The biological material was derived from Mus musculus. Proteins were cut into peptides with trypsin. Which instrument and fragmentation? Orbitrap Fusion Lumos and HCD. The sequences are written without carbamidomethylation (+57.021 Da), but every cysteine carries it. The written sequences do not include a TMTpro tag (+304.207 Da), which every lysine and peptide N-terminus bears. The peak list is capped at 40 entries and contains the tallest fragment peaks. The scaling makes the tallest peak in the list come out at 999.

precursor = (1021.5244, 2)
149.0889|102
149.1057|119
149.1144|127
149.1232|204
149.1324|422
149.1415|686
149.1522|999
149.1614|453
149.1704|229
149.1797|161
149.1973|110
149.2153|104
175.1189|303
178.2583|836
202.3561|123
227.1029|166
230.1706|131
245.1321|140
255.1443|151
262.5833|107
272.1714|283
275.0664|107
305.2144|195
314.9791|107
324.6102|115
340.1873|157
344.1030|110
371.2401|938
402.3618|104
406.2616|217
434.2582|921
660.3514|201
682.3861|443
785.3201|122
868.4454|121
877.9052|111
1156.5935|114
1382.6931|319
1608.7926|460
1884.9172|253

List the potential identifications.
EPEPEIMTEPVDVPR
Probability correct: 0.99

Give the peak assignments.
175.1189: y1, 272.1714: y2, 371.2401: y3, 682.3861: y6, 1156.5935: y10, 1382.6931: y12, 1608.7926: y14, 434.2582: b1, 660.3514: b3, 255.1443: y2-NH3, 406.2616: a1, 227.1029: int. PE, 245.1321: int. IM, 340.1873: int. PEI, 305.2144: whole tag

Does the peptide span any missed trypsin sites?
There are none.

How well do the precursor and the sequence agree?
m/z calculated: 1021.5254. Resulting error: -1.0 ppm.

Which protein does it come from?
Ankyrin repeat domain-containing protein 1 (Ankrd1, Q9CR42), residues 109 to 123.

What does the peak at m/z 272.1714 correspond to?
Ion: y2. m/z: 272.1714. Corresponds to the last 2 residues (PR), charge 1+.